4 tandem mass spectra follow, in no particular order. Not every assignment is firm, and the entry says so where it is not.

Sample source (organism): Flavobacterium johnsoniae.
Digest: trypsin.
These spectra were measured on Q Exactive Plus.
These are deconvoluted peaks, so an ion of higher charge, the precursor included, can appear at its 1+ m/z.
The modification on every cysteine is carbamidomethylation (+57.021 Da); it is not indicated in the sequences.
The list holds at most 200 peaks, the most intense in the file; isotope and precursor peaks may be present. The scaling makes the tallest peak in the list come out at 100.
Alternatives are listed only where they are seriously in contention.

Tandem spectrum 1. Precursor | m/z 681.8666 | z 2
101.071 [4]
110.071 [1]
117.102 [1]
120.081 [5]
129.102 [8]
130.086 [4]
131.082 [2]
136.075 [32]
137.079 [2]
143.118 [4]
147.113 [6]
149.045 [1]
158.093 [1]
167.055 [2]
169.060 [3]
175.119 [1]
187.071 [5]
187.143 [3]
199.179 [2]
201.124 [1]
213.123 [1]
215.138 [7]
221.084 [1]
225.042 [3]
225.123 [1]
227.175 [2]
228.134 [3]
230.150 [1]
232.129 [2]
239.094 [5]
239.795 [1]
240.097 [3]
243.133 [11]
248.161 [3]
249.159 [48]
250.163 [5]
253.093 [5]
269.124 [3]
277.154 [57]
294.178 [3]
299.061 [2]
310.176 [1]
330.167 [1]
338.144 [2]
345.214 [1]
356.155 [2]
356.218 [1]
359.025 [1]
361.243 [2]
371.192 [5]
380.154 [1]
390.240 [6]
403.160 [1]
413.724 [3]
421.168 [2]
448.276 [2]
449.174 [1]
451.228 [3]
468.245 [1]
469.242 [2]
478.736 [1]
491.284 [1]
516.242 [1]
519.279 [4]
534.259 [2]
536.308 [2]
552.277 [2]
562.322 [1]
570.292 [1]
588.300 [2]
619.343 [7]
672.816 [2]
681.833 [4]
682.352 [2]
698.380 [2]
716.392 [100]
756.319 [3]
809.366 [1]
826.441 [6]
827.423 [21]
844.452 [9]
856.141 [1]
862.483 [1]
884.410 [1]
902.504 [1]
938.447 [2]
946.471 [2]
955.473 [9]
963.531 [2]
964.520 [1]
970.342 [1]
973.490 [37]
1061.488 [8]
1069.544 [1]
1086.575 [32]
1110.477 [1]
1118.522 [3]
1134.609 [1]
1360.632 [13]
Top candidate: YLIEQPGNSITK, 99%
Modifications: none; Protein: Ankyrin (Fjoh_4067, A5FCJ6); Observed mass: 1361.719 Da; Residues the ladder does not order: Y1-L2
Marked peaks: 101.071: imm(Q); 129.102: y1-H2O; 130.086: y1-NH3; 136.075: imm(Y); 137.079: imm(Y) M+1; 147.113: y1; 187.143: int(IT-CO); 199.179: int(LI-CO); 201.124: int(SI); 215.138: int(IT); 225.123: int(IE-H2O); 227.175: int(LI); 230.150: y2-H2O; 243.133: int(IE); 248.161: y2; 249.159: a2; 250.163: a2 M+1; 269.124: int(PGN); 277.154: b2; 310.176: y6²⁺; 356.155: int(PGNS); 356.218: int(LIE); 361.243: y3; 371.192: int(IEQ); 390.240: b3; 413.724: y8-H2O²⁺; 448.276: y4; 468.245: int(IEQP); 469.242: int(PGNSI); 478.736: y9-NH3²⁺; 491.284: a4; 519.279: b4; 562.322: y5; 619.343: y6; 698.380: y7-H2O; 716.392: y7; 826.441: y8-H2O; 827.423: y8-NH3; 844.452: y8; 955.473: y9-H2O; 973.490: y9; 1069.544: y10-NH3; 1086.575: y10

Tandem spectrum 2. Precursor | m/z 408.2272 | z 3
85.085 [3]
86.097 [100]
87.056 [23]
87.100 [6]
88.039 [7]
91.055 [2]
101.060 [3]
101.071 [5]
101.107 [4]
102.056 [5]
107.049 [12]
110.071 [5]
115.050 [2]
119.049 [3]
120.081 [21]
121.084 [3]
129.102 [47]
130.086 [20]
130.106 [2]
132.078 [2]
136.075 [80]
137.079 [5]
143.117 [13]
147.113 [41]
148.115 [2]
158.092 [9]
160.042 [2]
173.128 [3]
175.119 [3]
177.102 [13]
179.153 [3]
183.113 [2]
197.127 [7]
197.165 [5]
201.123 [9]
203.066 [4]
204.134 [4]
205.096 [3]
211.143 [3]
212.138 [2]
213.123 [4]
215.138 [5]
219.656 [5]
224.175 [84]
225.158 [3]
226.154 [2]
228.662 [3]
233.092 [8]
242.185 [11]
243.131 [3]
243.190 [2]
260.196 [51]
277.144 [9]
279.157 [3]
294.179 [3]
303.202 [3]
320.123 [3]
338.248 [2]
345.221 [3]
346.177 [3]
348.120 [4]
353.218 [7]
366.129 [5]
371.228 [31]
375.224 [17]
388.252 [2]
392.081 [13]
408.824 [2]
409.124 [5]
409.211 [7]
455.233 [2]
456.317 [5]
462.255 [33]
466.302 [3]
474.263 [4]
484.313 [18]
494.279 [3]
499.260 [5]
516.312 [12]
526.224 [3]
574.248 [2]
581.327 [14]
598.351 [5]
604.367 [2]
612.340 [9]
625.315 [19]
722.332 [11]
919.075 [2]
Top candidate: KLEINYSDIK, 99%
Modifications: none; Protein: DUF4292 domain-containing protein (SAMN05444388_101880, A0A1M5HJ96); Observed mass: 1221.660 Da; Residues the ladder does not order: K1-L2
Marked peaks: 86.097: imm(L/I); 87.056: imm(N); 87.100: imm(L/I) M+1; 88.039: imm(D); 101.107: a1; 102.056: imm(E); 129.102: y1-H2O; 130.086: y1-NH3; 130.106: y1-H2O M+1; 136.075: imm(Y); 137.079: imm(Y) M+1; 147.113: y1; 148.115: y1 M+1; 203.066: int(SD); 215.138: int(LE-CO); 224.175: b2-H2O; 225.158: b2-NH3; 242.185: b2; 243.131: int(LE); 243.190: b2 M+1; 260.196: y2; 348.120: int(YSD-H2O); 353.218: b3-H2O; 366.129: int(YSD); 371.228: b3; 375.224: y3; 456.317: a4; 462.255: y4; 466.302: b4-H2O; 484.313: b4; 581.327: b5-NH3; 598.351: b5; 625.315: y5; 722.332: y6-NH3

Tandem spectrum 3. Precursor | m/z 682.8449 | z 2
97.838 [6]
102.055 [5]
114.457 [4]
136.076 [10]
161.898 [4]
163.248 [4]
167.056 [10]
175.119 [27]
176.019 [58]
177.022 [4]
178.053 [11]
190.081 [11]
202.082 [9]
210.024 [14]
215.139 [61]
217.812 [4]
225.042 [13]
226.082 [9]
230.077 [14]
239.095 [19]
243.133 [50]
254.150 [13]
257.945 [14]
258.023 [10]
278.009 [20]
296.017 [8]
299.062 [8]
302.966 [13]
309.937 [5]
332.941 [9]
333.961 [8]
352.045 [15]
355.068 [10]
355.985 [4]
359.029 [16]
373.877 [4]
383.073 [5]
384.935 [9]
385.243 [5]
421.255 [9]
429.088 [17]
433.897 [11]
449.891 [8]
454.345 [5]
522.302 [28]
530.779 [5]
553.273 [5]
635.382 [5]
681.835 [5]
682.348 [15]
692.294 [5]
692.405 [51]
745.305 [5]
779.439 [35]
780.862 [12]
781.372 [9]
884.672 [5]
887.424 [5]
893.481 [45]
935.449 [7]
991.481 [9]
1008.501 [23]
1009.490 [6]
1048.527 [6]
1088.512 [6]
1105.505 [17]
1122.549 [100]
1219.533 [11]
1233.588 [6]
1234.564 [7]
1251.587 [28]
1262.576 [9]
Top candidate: IENDNSGLTFVR, 99%
Modifications: none; Protein: Molecular chaperone HtpG (SAMN05444388_103243, A0A1M5KWR6); Observed mass: 1363.675 Da; Residues the ladder does not order: F10-V11
Marked peaks: 102.055: imm(E); 175.119: y1; 202.082: int(NS); 215.139: a2; 230.077: int(ND); 243.133: b2; 421.255: y3; 522.302: y4; 635.382: y5; 692.405: y6; 779.439: y7; 893.481: y8; 991.481: y9-NH3; 1008.501: y9; 1122.549: y10; 1233.588: y11-H2O; 1234.564: y11-NH3; 1251.587: y11

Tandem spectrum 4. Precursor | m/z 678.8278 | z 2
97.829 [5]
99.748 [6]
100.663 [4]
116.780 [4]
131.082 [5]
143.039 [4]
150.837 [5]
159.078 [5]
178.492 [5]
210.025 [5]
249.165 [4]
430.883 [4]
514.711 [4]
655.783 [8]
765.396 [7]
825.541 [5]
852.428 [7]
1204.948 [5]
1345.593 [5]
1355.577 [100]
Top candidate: SASSTASTDTTLSK, 60%; alternatively anything else, 40%
Observed mass: 1355.641 Da
Marked peaks: 131.082: a2; 159.078: b2; 765.396: y7; 852.428: y8